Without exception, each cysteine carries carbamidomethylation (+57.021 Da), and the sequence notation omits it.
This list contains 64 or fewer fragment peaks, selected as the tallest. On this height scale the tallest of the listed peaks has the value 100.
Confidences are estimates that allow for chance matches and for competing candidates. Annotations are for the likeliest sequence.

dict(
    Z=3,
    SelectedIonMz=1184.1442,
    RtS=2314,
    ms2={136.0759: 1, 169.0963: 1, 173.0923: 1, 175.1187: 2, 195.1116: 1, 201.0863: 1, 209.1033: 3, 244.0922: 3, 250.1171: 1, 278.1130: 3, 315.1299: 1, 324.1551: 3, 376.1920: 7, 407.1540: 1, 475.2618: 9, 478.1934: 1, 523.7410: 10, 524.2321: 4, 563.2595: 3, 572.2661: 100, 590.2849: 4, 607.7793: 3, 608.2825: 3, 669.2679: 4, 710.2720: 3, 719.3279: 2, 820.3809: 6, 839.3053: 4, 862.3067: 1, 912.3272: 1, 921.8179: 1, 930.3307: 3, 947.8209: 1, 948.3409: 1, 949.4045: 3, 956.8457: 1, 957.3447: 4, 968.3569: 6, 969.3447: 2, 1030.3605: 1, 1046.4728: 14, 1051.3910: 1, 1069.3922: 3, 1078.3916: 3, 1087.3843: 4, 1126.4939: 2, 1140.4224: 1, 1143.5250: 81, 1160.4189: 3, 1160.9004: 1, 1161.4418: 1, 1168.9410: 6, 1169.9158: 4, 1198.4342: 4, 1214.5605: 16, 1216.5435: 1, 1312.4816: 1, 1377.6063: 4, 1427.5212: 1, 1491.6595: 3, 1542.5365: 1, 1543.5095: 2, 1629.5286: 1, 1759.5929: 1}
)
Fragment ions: y1 +R at 175.1187; y3 +SN at 376.1920; y4 +V at 475.2618; y5 +D at 590.2849; y6 +E at 719.3279; y7 +T at 820.3809; y8 +E at 949.4045; y9 +P at 1046.4728; y9++ at 523.7410; y10 +P at 1143.5250; y10++ at 572.2661; y11 +A at 1214.5605; y11++ at 607.7793; y12 +Y at 1377.6063; y13 +N at 1491.6595; b2 +AH at 209.1033; b7 at 710.2720; b8 +E at 839.3053; b9 +E at 968.3569; b10 +T at 1069.3922; b11 +E at 1198.4342; b12 +N at 1312.4816; b13 +N[Deamidated] at 1427.5212; b14 +D at 1542.5365; b17++ +SET at 930.3307; b19++ +AE at 1030.3605; b20++ +N at 1087.3843; b21++ +Y at 1168.9410; y10-NH3 at 1126.4939; y10-H2O++ at 563.2595; b10-H2O at 1051.3910; b17-NH3++ at 921.8179; b18-H2O++ at 956.8457; b18-NH3++ at 957.3447; b20-H2O++ at 1078.3916; b21-NH3++ at 1160.4189; AP internal at 169.0963; TA internal at 173.0923; PP internal at 195.1116; AE internal at 201.0863; EN internal at 244.0922; NY-CO internal at 250.1171; NY internal at 278.1130; AEN internal at 315.1299; PPE internal at 324.1551; ENY internal at 407.1540; AENY internal at 478.1934; PPETED internal at 669.2679; immonium Y at 136.0759; y11++ isotope at 608.2825
Match: AHEGEGEEETENN[Deamidated]DSETAENYAPPETEDVSNR
How sure: 90%
Other contenders: AHEGEGEEETEN[Deamidated]NDSETAENYAPPETEDVSNR, probability 5%
Localization is not certain.
Mods: deamidation on N13; Formula: C141H208N40O68; Calculated mass: 3549.4048 Da; Bond coverage: 22 of 31; From protein: Sperm acrosome membrane-associated protein 1 (SPACA1, Q9HBV2); Position in protein: 42-73; Protein's organism: Homo sapiens; Observed mass: 3549.411 Da; Residues whose order the peaks leave open: A1-H2, E3-E7, S15-T17, A18-E19, S30-N31

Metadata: The analysed material came from Homo sapiens. Experimental condition: material: ejaculated spermatozoa. The peptide ions were fragmented by HCD.